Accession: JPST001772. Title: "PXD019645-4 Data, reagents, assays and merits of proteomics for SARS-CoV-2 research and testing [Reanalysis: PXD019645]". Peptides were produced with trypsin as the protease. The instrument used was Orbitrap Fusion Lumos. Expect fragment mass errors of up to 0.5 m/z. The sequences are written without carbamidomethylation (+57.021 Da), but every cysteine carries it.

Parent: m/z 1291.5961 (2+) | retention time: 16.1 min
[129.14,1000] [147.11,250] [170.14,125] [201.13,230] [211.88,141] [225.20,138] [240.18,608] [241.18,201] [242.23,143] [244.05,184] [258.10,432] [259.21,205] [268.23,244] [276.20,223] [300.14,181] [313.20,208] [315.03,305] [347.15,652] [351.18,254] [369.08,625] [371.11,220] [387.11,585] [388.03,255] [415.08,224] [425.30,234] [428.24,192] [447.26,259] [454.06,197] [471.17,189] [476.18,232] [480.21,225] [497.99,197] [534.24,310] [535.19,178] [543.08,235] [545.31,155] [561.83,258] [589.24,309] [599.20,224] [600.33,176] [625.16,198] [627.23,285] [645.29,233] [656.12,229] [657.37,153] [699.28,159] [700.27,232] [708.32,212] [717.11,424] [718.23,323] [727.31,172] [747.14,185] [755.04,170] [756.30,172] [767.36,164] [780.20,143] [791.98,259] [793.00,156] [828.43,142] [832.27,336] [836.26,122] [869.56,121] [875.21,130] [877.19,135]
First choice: EKEFEETMDALQADIDQLEAEK
Reliability: very strong, 99%
Modified residues: none
Calculated mass: 2581.1741 Da
Share of listed intensity explained: 35%
Bond coverage: 9 of 21
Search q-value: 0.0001
Observed mass: 2581.178 Da
Order not fixed by the main ion series: E1-K2, E5-I15, D16-Q17
Labelled peaks: {"147.11": "y1", "276.20": "y2", "347.15": "y3", "476.18": "y4", "589.24": "y5", "832.27": "y7", "258.10": "b2", "387.11": "b3", "534.24": "b4", "129.14": "y1-H2O", "699.28": "y6-H2O", "700.27": "y6-NH3", "369.08": "b3-H2O", "645.29": "b5-H2O"}